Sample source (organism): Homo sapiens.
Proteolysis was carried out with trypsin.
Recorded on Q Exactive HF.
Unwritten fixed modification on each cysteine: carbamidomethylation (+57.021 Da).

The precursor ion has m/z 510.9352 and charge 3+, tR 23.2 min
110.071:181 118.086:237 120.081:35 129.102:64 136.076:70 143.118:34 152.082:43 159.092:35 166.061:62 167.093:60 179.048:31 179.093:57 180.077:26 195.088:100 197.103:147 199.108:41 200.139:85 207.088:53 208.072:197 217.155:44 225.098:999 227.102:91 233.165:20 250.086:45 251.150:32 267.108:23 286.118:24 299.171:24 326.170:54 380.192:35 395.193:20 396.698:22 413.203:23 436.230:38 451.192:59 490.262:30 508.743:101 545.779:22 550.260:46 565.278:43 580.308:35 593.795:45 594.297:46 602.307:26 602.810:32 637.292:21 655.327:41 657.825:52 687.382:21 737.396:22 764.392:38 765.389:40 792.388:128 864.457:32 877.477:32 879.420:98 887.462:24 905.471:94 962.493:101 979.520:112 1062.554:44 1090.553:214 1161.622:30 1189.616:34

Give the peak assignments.
110.071 = imm H, 118.086 = y1, 197.103 = a2, 199.108 = internal-PE-CO, 207.088 = b2-H2O, 217.155 = y2, 225.098 = b2, 227.102 = internal-PE, 251.150 = internal-HL, 267.108 = internal-EH, 299.171 = internal-LGQ, 326.170 = internal-PEV, 380.192 = internal-IEH, 413.203 = internal-PEVS, 436.230 = internal-HLGQ, 451.192 = b4, 508.743 = b9++, 550.260 = b5, 593.795 = b11++, 594.297 = b11++ isotope, 637.292 = b6, 655.327 = internal-PEVSIE, 657.825 = b12++, 764.392 = y7-NH3, 877.477 = y8-NH3, 879.420 = b8

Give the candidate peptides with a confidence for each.
1) SHPEVSIEHLGQVV, 99%

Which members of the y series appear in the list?
y1 and y2.

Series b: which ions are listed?
b2, b4, b5, b6, b8, b9, b11 and b12.

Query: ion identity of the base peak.
You are looking at b2 at m/z 225.098, which corresponds to the first 2 residues (SH), charge 1+.

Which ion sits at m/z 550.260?
Ion: b5. m/z: 550.260. Corresponds to the first 5 residues (SHPEV), charge 1+.